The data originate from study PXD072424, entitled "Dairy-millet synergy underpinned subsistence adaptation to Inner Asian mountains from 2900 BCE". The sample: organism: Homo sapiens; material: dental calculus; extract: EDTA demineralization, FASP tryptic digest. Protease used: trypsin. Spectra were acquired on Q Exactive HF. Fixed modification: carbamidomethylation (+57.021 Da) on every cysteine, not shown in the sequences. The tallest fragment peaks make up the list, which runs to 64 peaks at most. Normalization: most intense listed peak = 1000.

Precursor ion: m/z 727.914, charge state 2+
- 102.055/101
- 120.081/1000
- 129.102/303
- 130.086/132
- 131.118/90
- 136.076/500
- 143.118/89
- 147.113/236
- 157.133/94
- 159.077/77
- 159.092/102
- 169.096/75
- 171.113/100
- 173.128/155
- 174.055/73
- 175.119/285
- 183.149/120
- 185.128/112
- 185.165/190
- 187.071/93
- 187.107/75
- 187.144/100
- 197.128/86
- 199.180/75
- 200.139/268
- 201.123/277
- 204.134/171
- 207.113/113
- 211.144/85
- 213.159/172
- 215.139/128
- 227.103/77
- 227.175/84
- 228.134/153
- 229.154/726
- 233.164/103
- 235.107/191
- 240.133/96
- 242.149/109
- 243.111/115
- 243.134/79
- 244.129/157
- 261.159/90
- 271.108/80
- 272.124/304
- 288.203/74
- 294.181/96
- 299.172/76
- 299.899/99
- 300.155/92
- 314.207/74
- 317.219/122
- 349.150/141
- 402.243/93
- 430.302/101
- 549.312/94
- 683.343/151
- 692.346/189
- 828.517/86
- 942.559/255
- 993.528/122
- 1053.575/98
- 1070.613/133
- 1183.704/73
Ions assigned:
mz,ion
102.06,E immonium
129.10,y1-H2O
130.09,y1-NH3
147.11,y1
187.11,y2-NH3
204.13,y2
244.13,a3
272.12,b3
317.22,y3
430.30,y4
828.52,y8
942.56,y9
1070.61,y10
1183.70,y11
Top hit: DGVLQNVGLELLGK, very strong
Explained intensity: 22%; Backbone bonds with an ion: 8 of 13; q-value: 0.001; Order not shown by the fragments: D1-V3, V7-E10